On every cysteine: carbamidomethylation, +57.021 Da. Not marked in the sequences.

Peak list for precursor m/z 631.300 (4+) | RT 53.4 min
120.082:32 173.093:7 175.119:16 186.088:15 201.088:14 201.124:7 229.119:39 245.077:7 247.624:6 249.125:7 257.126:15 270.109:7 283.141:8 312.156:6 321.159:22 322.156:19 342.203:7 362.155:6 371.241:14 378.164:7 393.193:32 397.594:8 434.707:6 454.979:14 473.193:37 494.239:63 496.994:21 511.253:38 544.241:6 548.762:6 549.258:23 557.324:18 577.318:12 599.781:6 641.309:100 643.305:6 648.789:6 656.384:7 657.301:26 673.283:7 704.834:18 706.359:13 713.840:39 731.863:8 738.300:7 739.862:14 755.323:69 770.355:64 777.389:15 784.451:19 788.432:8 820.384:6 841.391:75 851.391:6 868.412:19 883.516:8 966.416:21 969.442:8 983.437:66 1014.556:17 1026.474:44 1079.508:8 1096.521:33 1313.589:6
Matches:
  IDDEPANLDILDTAGQAEFTAM[Oxidation]R - 99%
Chemical formula: C106H168N28O41S
Calculated mass: 2521.1642 Da
Protein match: GTP-binding protein Rit1 (RIT1, Q92963)
Measured neutral mass: 2521.171 Da
Ion assignments:
| m/z | ion |
|---|---|
| 120.08 | immonium F |
| 173.09 | internal TA |
| 175.12 | y1 |
| 186.09 | internal AN |
| 201.09 | internal AE |
| 201.12 | a2 |
| 229.12 | b2 |
| 245.08 | internal DE |
| 247.62 | y4^2+ |
| 249.13 | internal FT |
| 257.13 | internal AGQ |
| 283.14 | internal PAN |
| 312.16 | y5-18^2+ |
| 321.16 | y5^2+ |
| 322.16 | y2 |
| 342.20 | internal LDI |
| 393.19 | y3 |
| 473.19 | b4 |
| 494.24 | y4 |
| 511.25 | internal PANLD |
| 549.26 | y10^2+ |
| 599.78 | y11^2+ |
| 641.31 | y5 |
| 648.79 | y12-17^2+ |
| 657.30 | y12^2+ |
| 704.83 | y13-18^2+ |
| 706.36 | y6-64 |
| 713.84 | y13^2+ |
| 738.30 | b7-17 |
| 755.32 | b7 |
| 770.36 | y6 |
| 777.39 | y7-64 |
| 841.39 | y7 |
| 851.39 | b8-17 |
| 868.41 | b8 |
| 966.42 | b9-17 |
| 969.44 | y8 |
| 983.44 | b9 |
| 1026.47 | y9 |
| 1096.52 | b10 |
| 1313.59 | y12 |

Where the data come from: organism=Homo sapiens. The peptides come from proteins digested with trypsin. Fragmentation technique: HCD.